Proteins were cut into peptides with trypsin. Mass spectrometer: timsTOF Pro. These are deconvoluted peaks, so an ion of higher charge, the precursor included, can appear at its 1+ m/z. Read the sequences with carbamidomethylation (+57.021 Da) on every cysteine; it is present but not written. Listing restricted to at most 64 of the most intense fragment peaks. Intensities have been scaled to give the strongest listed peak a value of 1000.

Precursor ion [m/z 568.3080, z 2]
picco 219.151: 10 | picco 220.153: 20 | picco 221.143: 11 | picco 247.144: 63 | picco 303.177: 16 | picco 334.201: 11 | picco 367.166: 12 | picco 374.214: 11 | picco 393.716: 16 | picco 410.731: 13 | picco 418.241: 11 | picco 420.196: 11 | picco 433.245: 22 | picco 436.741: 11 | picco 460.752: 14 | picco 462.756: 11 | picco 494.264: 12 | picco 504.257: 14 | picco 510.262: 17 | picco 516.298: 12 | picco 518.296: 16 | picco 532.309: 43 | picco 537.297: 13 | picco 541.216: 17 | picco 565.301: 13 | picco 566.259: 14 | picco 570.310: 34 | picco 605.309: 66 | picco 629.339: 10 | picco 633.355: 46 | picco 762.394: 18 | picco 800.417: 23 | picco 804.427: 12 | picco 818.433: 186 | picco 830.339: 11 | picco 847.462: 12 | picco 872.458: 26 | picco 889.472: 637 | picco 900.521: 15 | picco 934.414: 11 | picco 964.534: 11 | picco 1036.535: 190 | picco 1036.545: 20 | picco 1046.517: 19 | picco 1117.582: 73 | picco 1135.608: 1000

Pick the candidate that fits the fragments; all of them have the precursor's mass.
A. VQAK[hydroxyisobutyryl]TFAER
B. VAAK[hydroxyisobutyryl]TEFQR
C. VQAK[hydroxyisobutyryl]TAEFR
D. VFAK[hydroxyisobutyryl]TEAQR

The peptide is VFAK[hydroxyisobutyryl]TEAQR (D).

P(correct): 90%
Peak labels: 303.177 y2 | 374.214 y3 | 818.433 y6 | 889.472 y7 | 1036.545 y8 | 247.144 b2 | 532.309 b4 | 633.355 b5 | 762.394 b6 | 800.417 y6-H2O | 872.458 y7-NH3 | 510.262 y8-NH3 2+ | 219.151 a2 | 1135.608 parent | 433.245 internal-FAK[hydroxyisobutyryl]